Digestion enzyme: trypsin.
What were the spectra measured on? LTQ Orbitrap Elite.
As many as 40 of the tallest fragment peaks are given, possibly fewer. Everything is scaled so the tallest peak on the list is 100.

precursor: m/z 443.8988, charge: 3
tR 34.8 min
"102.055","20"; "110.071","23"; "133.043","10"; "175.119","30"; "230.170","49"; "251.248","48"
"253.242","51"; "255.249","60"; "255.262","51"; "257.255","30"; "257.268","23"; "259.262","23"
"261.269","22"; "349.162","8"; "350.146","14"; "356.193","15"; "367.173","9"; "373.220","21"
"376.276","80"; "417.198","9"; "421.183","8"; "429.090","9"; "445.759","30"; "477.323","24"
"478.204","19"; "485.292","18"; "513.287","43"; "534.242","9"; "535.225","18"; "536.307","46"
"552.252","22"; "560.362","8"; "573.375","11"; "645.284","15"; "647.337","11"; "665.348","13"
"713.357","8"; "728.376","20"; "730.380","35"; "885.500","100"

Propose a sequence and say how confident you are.
#1 QTHAGGIEC[Carbamidomethyl]K[TMT6plex]: secure, 99%

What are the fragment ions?
y1 376.276, y2 536.307, b3 367.173, b6 552.252, y3-H2O 647.337, b3-H2O 349.162, b3-NH3 350.146, b4-NH3 421.183, b5-NH3 478.204, b6-H2O 534.242, b6-NH3 535.225, imm(E) 102.055, imm(H) 110.071, imm(C(cam)) 133.043, intact tag 230.170

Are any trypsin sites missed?
None present.

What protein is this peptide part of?
inorganic diphosphatase (A0A3Q2DGP2), residues 294 to 303.